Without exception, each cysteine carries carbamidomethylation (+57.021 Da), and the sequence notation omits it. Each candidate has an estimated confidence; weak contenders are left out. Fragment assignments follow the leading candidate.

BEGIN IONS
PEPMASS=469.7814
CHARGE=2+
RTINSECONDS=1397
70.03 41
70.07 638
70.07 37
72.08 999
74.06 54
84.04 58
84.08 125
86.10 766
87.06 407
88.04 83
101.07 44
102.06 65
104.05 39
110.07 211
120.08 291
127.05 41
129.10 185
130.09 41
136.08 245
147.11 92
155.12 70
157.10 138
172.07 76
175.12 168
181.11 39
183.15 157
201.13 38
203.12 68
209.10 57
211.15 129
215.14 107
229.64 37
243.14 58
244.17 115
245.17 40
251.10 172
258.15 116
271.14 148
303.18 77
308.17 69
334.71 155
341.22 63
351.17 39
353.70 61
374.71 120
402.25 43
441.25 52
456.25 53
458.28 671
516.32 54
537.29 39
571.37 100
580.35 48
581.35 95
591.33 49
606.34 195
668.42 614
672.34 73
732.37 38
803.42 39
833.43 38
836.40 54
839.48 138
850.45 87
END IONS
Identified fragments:
175.12  y1 +R
458.28  y4 +PSV
229.64  y4²⁺
571.37  y5 +L
668.42  y6 +P
334.71  y6²⁺
839.48  y8 +GN
157.10  b2 +VG
271.14  b3 +N
441.25  y4-NH3
351.17  b4-NH3
129.10  a2
172.07  internal-GN
70.07  immonium P
72.08  immonium V
86.10  immonium L/I
87.06  immonium N
Call: VGNPLPSVR 0.99
PTMs: none | Molecular formula: C41H71N13O12 | Monoisotopic mass: 937.5345 Da | Mass error: +14.6 ppm | Explained intensity: 58% | Bond coverage: 6 of 8 | Taxon: Homo sapiens | Residues whose order the peaks leave open: P6-V8

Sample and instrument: The sample originates from Homo sapiens. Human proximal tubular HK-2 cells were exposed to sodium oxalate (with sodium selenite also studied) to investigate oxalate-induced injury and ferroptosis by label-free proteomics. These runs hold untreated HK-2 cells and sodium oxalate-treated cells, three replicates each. Recorded for this sample: strain: HK-2; material: cells. Proteolysis: trypsin. Data were collected with HCD fragmentation on Q Exactive.